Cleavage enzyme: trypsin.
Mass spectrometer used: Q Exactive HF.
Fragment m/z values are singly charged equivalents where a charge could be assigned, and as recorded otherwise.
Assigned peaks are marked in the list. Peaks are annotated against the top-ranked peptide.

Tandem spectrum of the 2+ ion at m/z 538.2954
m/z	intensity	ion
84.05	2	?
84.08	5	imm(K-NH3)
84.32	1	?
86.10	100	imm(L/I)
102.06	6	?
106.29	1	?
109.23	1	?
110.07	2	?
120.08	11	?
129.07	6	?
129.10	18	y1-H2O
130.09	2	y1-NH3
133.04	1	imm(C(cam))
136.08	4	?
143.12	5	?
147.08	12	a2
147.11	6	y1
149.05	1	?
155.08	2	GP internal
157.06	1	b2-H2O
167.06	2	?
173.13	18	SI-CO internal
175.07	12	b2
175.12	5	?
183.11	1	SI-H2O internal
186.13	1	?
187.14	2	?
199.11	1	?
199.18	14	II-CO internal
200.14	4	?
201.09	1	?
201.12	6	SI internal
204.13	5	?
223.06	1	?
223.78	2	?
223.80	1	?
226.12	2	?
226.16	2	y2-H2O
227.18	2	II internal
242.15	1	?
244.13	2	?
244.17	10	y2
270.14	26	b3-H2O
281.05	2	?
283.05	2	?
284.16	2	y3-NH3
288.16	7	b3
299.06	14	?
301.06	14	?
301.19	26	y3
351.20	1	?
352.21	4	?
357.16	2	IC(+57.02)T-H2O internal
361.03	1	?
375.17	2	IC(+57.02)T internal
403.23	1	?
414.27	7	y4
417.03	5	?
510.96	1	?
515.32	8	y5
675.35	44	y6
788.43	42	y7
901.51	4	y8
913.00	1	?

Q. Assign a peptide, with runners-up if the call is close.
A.
  SSIIC(+57.02)TIGPK 99%

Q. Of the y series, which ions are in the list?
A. y1, y2, y3, y4, y5, y6, y7 and y8.